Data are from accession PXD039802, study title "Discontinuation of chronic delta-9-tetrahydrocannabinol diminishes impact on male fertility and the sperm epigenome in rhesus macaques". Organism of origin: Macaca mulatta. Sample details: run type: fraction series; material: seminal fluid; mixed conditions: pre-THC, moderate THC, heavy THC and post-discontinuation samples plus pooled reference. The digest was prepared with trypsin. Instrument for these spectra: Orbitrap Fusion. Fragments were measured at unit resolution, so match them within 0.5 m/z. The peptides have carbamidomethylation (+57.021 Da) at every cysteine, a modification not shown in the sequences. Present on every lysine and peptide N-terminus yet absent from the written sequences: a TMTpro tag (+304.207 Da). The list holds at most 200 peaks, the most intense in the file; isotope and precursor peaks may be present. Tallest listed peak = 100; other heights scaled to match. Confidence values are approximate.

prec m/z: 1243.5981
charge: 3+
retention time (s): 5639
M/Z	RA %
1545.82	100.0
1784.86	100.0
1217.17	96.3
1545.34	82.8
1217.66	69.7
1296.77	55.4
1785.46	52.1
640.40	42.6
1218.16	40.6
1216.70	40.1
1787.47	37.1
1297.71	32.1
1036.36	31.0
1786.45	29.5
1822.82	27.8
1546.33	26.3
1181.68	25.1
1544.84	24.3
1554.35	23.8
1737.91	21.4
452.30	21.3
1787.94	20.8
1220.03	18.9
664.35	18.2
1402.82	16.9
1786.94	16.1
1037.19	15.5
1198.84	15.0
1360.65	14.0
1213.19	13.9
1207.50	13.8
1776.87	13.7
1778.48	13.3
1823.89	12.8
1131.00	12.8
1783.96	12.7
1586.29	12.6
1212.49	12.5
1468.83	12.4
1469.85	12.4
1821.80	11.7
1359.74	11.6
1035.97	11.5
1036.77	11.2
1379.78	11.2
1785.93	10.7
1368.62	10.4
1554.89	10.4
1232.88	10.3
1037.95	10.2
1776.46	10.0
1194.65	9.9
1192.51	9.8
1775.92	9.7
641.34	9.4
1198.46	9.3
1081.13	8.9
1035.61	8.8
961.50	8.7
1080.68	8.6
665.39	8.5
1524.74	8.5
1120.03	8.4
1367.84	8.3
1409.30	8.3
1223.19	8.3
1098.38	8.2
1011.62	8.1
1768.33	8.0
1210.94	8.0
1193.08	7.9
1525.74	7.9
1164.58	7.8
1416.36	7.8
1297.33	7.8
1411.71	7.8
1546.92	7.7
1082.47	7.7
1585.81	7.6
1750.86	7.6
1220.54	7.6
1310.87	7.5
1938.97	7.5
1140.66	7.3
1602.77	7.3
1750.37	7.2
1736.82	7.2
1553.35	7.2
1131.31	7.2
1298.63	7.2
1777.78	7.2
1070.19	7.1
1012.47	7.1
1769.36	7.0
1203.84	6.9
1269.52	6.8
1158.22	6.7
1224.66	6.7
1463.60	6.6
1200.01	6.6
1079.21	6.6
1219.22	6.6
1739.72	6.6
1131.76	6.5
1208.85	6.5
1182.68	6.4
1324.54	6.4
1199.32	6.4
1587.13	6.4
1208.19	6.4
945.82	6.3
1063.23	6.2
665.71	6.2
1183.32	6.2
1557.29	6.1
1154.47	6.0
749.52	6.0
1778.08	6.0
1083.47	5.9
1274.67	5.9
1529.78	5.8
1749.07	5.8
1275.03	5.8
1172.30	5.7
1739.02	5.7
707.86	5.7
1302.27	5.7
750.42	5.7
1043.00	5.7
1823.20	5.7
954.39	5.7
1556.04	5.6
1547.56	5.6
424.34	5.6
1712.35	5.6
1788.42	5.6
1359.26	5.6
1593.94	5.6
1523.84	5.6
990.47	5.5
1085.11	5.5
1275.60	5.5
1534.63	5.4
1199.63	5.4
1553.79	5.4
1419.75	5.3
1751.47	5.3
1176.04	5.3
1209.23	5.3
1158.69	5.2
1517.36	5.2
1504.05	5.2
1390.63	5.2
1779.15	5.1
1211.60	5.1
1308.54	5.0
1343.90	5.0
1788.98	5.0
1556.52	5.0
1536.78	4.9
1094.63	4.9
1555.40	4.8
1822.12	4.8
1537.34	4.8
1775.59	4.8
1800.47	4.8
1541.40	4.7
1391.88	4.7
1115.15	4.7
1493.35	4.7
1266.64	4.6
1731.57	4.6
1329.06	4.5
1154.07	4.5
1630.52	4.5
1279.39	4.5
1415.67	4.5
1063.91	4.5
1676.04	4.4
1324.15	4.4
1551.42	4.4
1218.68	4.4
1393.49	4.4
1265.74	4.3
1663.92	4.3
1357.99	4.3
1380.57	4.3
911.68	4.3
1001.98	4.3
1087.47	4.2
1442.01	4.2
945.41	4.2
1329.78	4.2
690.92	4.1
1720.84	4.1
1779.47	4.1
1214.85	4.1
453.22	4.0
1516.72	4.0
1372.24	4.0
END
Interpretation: GYDGWQAVDATPQERSQ(deam)GVFCCGPSPLTAIR
ID confidence: tentative
Alternatives: GYDGWQAVDATPQ(deam)ERSQGVFCCGPSPLTAIR, doubtful
The doubt is over which residue is modified.
Precursor neutral mass: 3727.772 Da
What each peak is (first sequence): b3 (640.40); b3 isotope (641.34); y9 (911.68); b6 (1011.62); b17++ (1098.38); y20++ (1131.00); b8 or y21++ (1181.68); y22++ (1217.17); b9 (1296.77); y25++ (1359.74); y12-H2O (1360.65); b10 (1367.84); b11 (1468.83); b11 isotope (1469.85); y28++ (1545.34); y15 (1663.92); y16 (1750.86); b14 (1822.82)